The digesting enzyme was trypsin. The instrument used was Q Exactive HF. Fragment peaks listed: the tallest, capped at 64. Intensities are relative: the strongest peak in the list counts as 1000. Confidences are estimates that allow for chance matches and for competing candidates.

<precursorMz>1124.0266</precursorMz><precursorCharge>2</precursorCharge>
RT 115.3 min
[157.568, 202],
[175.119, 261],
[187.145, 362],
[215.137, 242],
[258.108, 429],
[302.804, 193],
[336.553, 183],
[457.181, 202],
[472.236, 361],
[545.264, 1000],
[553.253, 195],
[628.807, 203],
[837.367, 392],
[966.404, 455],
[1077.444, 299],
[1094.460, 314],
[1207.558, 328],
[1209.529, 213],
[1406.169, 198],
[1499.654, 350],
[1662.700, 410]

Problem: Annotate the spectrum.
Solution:
y1 175.119
y5 545.264
y7 837.367
y8 966.404
y9 1094.460
y10 1207.558
y12 1499.654
y13 1662.700
b2 215.137
b4 472.236
y9-NH3 1077.444
a2 187.145
QE internal 258.108

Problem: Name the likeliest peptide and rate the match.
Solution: TIQELYEYLQEYEGPTDR
P(correct): 99%

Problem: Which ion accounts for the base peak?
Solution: m/z 545.264 is identified as y5, representing the last 5 residues (GPTDR), charge 1+.

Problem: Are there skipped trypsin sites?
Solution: It has none.

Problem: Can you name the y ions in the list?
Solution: y1, y5, y7, y8, y9, y10, y12 and y13.

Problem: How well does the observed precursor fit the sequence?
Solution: Error +0.3 ppm vs. calculated m/z 1124.0262.